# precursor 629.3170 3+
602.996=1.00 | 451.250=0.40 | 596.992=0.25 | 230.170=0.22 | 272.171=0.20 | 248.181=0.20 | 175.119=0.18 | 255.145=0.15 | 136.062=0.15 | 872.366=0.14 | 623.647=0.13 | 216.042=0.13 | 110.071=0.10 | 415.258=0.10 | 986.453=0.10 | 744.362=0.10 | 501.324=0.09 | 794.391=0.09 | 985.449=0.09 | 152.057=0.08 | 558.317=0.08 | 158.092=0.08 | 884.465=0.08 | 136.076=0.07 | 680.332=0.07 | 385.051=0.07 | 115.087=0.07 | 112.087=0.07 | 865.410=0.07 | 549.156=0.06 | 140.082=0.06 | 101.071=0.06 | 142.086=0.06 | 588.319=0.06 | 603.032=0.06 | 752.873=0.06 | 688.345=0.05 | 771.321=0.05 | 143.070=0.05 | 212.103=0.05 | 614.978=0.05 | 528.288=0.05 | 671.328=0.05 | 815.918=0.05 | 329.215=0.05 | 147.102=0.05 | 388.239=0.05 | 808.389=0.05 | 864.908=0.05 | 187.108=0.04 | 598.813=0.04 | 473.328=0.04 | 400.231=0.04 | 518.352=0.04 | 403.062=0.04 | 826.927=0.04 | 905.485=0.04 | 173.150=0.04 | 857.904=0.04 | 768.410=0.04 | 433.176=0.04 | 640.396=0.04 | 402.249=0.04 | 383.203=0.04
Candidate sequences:
1. [TMT6plex]-TGIREDITY[Phospho]QQPR | 99%
Mods: a TMT 6/10/11-plex tag on the N-terminus and phosphorylation on Y9
Chemical formula: C75[13C]4H130N22[15N]O28P
Mass error: -0.3 ppm
Cleavages seen: 10 of 12
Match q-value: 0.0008
Source protein: Alpha-ketoglutarate-dependent dioxygenase alkB homolog 3 (ALKBH3, Q96Q83)
Species: Homo sapiens
Observed mass: 1884.929 Da
Interpreted peaks:
y1: 175.119
y2: 272.171
y3: 400.231
y4: 528.288
y5: 771.321
y6: 872.366
y7: 985.449
b2: 388.239
b3: 501.324
b4 2+: 329.215
b6 2+: 451.250
b8 2+: 558.317
y1-NH3: 158.092
y2-NH3: 255.145
y3-NH3: 383.203
b4-NH3: 640.396
b6-NH3: 884.465
a3: 473.328
parent-NH3 3+: 623.647
Imm-Q: 101.071
Imm-R-NH3: 112.087
Imm-Y: 136.076
Imm-Y(ph): 216.042
cleaved tag: 230.170
y7 13C: 986.453

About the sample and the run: The sample originates from Homo sapiens. Conditions of this sample: strain: patient-derived xenograft line GBM84; material: glioblastoma xenograft tumour tissue; health: glioblastoma; method: TMT10plex labelling. Proteins were subjected to digestion with trypsin. Fragmentation = HCD.